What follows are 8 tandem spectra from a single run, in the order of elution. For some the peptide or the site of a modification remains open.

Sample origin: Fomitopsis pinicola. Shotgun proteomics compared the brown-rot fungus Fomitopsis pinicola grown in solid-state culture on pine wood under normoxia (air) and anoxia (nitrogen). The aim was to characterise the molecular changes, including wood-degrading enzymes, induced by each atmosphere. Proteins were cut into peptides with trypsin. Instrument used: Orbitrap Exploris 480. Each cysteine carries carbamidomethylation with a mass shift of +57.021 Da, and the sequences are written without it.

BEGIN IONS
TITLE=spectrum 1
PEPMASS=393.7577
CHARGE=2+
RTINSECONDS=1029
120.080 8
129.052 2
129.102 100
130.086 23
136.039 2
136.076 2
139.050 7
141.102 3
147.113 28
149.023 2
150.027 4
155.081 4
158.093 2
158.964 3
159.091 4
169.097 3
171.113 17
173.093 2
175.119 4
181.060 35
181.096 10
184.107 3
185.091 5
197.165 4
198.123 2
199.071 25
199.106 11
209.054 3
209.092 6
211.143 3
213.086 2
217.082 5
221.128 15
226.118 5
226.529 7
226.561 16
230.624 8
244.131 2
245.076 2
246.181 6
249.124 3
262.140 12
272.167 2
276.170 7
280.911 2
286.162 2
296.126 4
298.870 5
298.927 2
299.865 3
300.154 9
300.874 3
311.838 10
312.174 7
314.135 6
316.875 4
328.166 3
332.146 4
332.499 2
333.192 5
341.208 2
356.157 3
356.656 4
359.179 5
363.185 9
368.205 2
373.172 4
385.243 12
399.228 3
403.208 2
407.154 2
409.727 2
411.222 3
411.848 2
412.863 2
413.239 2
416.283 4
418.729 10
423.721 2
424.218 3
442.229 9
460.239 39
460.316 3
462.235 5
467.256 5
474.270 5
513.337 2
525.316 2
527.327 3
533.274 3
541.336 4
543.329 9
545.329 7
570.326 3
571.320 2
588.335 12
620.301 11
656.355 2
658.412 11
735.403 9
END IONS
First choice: KLEGIVK
Assignment confidence: moderate
Also possible: -
Annotation:
y1	147.113
y2	246.181
y4	416.283
y5	545.329
y6	658.412
b5	541.336
y1-H2O	129.102
y1-NH3	130.086
b4-NH3	411.222
a5	513.337
prec-NH3 2+	385.243

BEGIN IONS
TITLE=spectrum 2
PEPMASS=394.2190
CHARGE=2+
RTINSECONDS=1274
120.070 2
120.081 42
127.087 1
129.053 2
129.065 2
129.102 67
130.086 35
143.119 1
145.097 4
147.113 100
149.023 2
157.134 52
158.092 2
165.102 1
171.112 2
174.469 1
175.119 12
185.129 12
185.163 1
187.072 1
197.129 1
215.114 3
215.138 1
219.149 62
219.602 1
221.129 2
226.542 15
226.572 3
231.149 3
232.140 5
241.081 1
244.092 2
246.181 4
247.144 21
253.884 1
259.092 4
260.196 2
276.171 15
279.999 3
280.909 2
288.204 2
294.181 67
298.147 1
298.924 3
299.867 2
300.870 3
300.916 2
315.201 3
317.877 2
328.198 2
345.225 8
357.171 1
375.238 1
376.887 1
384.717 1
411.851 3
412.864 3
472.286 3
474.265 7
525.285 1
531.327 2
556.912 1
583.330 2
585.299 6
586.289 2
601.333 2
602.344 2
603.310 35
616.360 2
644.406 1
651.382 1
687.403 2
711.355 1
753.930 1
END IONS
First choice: AIEEIGR
Assignment confidence: strong
Also possible: -
Monoisotopic mass: 786.4236 Da
Mass error: -0.2 ppm
Share of listed intensity explained: 22%
Annotation:
y1	175.119
y2	232.140
y3	345.225
y4	474.265
y5	603.310
b2	185.129
y1-NH3	158.092
y2-NH3	215.114
y3-NH3	328.198
y5-H2O	585.299
y5-NH3	586.289
a2	157.134

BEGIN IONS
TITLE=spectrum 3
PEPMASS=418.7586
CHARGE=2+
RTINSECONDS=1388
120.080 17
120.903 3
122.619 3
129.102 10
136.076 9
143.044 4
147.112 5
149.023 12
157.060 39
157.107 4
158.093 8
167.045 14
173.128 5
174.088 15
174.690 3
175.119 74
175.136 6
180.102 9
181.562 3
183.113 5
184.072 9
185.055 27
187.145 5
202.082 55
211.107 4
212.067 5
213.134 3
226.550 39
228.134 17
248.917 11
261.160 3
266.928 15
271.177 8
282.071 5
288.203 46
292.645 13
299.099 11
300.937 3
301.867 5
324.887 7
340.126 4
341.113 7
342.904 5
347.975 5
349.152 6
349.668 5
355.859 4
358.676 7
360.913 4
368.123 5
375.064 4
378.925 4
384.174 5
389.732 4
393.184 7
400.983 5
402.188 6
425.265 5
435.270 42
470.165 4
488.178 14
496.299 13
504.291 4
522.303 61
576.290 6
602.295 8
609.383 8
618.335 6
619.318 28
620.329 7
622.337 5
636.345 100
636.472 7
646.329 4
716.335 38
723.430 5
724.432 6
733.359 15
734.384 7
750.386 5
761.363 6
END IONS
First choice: LNIAHIR
Assignment confidence: strong
Also possible: -
Monoisotopic mass: 835.5028 Da
Mass error: -0.2 ppm
Share of listed intensity explained: 19%
Annotation:
y1	175.119
y2	288.203
y3	425.265
y4	496.299
y5	609.383
y6	723.430
b2	228.134
y1-H2O	157.107
y1-NH3	158.093
y2-NH3	271.177
b2-NH3	211.107
Likely interfering peptide: SNNSFLR/2 at m/z 419.21, with b2 202.082, y3 435.270, y4 522.303, y5 636.345, y6 750.386

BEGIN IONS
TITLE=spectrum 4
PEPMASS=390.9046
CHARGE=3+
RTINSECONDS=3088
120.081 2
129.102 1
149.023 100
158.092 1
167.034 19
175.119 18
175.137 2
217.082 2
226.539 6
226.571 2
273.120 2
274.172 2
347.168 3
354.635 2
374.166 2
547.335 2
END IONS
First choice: PNLLSVPFKR
Assignment confidence: very weak
Also possible: -
Annotation:
y1	175.119
y4	547.335
y4 2+	274.172
y1-NH3	158.092
imm(F)	120.081

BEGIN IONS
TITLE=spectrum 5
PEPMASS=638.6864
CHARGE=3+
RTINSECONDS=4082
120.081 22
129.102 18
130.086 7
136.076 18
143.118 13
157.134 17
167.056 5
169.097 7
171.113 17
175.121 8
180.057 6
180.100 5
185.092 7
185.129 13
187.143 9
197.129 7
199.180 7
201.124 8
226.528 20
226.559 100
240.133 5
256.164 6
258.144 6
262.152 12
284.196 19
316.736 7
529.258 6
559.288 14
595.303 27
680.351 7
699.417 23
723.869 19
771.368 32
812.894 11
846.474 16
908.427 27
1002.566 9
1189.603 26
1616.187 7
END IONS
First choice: none found

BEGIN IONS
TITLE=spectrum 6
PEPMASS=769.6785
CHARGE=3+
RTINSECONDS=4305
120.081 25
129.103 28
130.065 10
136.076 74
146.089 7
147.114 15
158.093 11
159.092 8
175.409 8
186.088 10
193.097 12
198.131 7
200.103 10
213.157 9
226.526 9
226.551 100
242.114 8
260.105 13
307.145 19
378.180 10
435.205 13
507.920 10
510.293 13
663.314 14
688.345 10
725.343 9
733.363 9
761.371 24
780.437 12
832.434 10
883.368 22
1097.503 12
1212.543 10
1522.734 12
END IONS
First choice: VCKPFWTGYGDIGFEDCKQ
Assignment confidence: weak
Also possible: -
Annotation:
y3	435.205
y7	883.368
b2	260.105
b3-NH3 2+	186.088
imm(F)	120.081
imm(Y)	136.076
imm(W)	159.092

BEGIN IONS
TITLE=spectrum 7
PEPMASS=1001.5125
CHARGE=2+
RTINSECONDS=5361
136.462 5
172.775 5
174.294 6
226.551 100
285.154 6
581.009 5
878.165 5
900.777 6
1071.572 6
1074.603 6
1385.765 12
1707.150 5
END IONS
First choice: QNGVM[+15.9949]APDVSLEELAALTK
Assignment confidence: weak
Also possible: -
Annotation:
y10	1074.603
y13	1385.765

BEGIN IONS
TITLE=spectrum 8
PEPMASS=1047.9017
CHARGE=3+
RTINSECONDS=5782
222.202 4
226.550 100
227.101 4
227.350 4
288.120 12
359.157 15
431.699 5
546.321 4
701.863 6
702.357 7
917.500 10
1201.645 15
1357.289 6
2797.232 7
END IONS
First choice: [+42.0106]-SSAAAPEFKPFNLALIQLGQVGADKTANLK
Assignment confidence: weak
Also possible: -
Annotation:
y5	546.321
y9	917.500
y12	1201.645
b3	288.120
b4	359.157
b13 2+	701.863